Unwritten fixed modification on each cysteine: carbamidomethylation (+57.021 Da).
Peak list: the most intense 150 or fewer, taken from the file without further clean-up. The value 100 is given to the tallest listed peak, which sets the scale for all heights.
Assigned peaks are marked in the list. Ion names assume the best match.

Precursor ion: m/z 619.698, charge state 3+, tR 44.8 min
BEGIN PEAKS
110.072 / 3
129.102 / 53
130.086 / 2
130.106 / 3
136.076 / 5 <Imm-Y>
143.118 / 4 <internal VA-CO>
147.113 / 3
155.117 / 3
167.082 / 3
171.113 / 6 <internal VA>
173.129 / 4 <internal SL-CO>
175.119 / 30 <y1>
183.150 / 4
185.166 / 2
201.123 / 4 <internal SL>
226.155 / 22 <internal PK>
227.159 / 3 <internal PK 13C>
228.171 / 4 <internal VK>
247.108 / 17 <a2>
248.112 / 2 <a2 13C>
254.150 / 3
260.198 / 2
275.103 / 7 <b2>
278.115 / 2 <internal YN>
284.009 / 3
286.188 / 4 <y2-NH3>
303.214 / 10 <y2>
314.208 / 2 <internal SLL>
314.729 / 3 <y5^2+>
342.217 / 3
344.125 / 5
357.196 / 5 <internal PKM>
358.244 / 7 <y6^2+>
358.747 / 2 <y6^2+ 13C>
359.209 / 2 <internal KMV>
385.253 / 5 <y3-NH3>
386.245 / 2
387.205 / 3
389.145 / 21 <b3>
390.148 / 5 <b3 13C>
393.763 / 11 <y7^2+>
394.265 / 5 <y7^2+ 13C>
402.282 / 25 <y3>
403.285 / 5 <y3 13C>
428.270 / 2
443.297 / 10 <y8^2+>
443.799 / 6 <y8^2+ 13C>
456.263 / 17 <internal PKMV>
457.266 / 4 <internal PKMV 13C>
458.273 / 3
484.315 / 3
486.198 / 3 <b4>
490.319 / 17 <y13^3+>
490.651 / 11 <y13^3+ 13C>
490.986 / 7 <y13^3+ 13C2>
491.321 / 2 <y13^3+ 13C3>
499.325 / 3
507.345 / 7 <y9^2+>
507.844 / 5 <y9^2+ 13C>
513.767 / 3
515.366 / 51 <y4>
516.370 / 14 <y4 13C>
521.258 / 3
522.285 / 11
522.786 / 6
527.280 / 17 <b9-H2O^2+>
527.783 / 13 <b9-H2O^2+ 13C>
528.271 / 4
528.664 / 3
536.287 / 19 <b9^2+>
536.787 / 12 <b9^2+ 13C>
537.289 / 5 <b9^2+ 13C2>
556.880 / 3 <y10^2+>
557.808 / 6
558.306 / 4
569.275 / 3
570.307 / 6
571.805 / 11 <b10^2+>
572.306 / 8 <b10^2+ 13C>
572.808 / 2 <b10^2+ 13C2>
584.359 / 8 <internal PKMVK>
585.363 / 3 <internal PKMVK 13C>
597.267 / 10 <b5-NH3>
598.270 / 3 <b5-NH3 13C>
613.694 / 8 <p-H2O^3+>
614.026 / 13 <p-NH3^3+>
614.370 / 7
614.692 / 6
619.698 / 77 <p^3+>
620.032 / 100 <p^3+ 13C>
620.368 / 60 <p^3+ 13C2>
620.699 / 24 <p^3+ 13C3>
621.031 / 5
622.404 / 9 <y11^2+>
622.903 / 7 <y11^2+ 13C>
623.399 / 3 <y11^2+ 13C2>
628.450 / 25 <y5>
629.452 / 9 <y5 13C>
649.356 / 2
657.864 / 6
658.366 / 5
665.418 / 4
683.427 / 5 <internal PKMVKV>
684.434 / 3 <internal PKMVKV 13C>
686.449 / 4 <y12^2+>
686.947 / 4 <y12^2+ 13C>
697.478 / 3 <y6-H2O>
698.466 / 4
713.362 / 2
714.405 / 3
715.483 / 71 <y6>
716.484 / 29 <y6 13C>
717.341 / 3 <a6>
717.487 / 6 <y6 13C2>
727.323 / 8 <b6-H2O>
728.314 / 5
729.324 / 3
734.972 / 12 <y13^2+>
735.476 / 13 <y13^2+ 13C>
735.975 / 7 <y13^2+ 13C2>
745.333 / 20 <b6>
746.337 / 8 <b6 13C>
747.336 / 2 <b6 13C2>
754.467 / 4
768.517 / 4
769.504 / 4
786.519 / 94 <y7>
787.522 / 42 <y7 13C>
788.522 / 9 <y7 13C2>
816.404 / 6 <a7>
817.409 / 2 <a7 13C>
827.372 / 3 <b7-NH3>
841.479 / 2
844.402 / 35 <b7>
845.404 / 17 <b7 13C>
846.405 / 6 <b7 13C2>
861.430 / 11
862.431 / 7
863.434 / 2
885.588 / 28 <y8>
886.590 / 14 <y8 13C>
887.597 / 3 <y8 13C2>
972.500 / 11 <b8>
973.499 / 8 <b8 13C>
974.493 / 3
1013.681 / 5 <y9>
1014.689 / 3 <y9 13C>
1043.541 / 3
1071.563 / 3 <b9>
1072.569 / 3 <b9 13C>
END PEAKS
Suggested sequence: [Gln->pyro-Glu]-QYNPKMVKVASLLVKR [almost certain]
Mods: cyclisation to pyroglutamate on the N-terminus; Elemental formula: C85H145N23O21S; Explained intensity: 84%; Bond coverage: 14 of 15; Measured neutral mass: 1856.072 Da

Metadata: The sample was obtained from Homo sapiens. Enzymatic digestion was performed using trypsin. Fragmentation technique: HCD.